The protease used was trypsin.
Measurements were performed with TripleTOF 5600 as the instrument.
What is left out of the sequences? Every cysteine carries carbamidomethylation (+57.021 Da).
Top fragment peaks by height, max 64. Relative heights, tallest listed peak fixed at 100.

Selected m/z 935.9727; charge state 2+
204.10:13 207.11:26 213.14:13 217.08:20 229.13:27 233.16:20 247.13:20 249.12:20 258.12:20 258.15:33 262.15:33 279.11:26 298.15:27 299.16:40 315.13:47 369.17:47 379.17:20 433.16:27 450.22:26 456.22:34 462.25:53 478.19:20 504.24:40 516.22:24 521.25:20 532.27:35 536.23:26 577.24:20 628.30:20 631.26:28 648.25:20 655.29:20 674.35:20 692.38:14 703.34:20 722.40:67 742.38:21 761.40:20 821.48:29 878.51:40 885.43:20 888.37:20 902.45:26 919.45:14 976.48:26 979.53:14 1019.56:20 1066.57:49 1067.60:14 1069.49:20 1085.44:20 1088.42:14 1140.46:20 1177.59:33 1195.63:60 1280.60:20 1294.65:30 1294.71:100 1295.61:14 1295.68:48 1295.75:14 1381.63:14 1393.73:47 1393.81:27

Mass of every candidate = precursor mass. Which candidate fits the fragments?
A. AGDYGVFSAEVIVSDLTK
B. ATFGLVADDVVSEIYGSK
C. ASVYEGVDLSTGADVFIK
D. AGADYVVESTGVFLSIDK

Choice D (AGADYVVESTGVFLSIDK).

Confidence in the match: firm
Peak annotations:
y12 1294.71
y6 722.40
y11 1195.63
y10 1066.57
b4 315.13
y8 878.51
y11-H2O 1177.59
y7 821.48
b5 478.19
y9 979.53